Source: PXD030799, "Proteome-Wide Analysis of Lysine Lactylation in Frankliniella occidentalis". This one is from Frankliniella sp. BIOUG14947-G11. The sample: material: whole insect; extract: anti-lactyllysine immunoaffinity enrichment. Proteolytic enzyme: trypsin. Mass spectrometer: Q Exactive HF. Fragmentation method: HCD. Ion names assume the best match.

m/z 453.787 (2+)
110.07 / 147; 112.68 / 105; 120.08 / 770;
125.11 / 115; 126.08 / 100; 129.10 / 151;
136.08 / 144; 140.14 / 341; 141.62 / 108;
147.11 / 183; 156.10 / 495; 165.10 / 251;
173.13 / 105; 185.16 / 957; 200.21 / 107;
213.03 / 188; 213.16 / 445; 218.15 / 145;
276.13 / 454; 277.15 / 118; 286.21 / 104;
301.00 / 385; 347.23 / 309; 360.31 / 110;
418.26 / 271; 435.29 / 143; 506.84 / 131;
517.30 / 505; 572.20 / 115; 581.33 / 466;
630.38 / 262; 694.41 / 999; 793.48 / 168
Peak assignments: 147.11 -> y1, 347.23 -> y2, 418.26 -> y3, 581.33 -> y4, 694.41 -> y5, 793.48 -> y6, 213.16 -> b2, 129.10 -> y1-H2O, 185.16 -> a2, 277.15 -> internal LY, 136.08 -> immonium Y
Best candidate: IVLYAK(+72.02)K [probable]
Modifications: lactylation on K6 | Formula: C44H75N9O11 | Calculated monoisotopic mass: 905.5586 Da | Share of listed intensity explained: 45% | Bonds covered: 6 of 6 | Order not shown by the fragments: none